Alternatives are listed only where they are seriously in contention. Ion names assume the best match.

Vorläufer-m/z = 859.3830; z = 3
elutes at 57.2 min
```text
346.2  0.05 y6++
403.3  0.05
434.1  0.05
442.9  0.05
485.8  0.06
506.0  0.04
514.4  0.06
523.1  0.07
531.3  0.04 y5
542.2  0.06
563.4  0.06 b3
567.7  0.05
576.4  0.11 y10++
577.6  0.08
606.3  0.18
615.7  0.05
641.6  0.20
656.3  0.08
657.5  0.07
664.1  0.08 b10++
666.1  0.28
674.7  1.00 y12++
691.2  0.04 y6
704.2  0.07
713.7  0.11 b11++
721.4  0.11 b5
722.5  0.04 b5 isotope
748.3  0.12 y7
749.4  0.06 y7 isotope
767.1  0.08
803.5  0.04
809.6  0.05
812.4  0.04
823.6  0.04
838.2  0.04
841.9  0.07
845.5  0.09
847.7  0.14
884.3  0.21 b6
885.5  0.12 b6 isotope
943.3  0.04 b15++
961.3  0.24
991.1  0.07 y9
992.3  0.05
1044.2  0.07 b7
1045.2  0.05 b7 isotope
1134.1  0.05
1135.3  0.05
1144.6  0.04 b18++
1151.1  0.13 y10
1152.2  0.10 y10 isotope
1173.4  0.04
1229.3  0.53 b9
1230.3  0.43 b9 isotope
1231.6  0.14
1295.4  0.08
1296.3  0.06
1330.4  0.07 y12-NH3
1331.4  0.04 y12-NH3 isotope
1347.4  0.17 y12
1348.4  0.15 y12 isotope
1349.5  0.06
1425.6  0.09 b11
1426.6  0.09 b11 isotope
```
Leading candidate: [TMT6plex]-GYIGTYC[Carbamidomethyl]GQPVC[Carbamidomethyl]ENGC[Carbamidomethyl]QNGGR 99%
PTMs: a TMT 6/10/11-plex tag on the N-terminus, carbamidomethylation on C7, carbamidomethylation on C12 and carbamidomethylation on C16 | Formula: C102[13C]4H163N32[15N]O36S3 | Monoisotopic mass: 2575.1205 Da | Precursor mass error: +2.6 ppm | Species: Homo sapiens | Neutral mass: 2575.127 Da

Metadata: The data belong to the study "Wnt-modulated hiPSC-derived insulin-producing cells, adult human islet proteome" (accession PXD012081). The material is from Homo sapiens. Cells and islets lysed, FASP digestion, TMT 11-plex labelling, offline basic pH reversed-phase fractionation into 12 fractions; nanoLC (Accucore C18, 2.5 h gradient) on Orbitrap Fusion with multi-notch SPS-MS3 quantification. Experimental condition: run type: fraction series; material: hiPSC-derived pancreatic endocrine cells and adult pancreatic islets (mixed in TMT pool); extract: basic pH reversed-phase peptide fraction. Protease used: trypsin. Fragment spectra were generated by CID and measured on Orbitrap Fusion. Expect fragment mass errors of up to 0.5 m/z.